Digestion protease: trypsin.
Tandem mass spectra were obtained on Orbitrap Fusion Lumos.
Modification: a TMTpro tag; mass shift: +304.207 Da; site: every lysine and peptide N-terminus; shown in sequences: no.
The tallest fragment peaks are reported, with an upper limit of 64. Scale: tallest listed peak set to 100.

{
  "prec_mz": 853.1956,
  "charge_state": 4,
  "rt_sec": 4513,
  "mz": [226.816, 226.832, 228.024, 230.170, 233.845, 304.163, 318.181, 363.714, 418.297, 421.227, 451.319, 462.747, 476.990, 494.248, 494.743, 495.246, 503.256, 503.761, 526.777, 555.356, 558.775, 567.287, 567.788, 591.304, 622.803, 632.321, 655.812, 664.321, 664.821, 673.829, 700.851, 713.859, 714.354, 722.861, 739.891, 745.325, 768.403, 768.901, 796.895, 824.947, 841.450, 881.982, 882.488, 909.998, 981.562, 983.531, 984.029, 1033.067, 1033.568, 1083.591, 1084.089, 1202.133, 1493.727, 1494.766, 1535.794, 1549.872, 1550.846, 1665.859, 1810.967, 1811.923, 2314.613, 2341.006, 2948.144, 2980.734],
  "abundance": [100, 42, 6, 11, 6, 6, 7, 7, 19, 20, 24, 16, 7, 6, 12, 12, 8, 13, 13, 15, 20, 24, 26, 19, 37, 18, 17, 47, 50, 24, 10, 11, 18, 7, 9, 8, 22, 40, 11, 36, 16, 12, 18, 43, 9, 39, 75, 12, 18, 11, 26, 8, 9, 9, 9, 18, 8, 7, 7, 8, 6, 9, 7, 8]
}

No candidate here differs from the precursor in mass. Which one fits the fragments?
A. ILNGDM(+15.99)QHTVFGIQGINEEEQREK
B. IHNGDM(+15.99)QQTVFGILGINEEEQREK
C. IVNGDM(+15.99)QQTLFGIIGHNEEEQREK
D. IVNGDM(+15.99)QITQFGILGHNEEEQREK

B (IHNGDM(+15.99)QQTVFGILGINEEEQREK). Compare the matched b and y ions: 5 for A, 18 for B, 2 for C and 2 for D.

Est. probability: 0.99
Interpreted peaks: 984.029 = y14^2+i | 664.821 = b9-18^2+i | 664.321 = b9-18^2 | 909.998 = y13^2 | 768.901 = y10^2+i | 983.531 = y14^2 | 622.803 = b8^2 | 824.947 = y11^2 | 1084.089 = y16^2+i | 451.319 = y1 | 768.403 = y10^2 | 421.227 = b5^2 | 558.775 = b7^2 | 418.297 = b1 | 714.354 = b10-17^2 | 1033.568 = y15^2+i | 841.450 = b5 | 555.356 = b2 | 495.246 = b6^2+i | 1033.067 = y15^2 | 494.743 = b6^2 | 713.859 = b10-18^2 | 1083.591 = y16^2 | 1535.794 = y10 | 739.891 = y9^2 | 1810.967 = b14-64 | 722.861 = b10^2 | 363.714 = b4^2 | 318.181 = internal FGI | 304.163 = internal VFG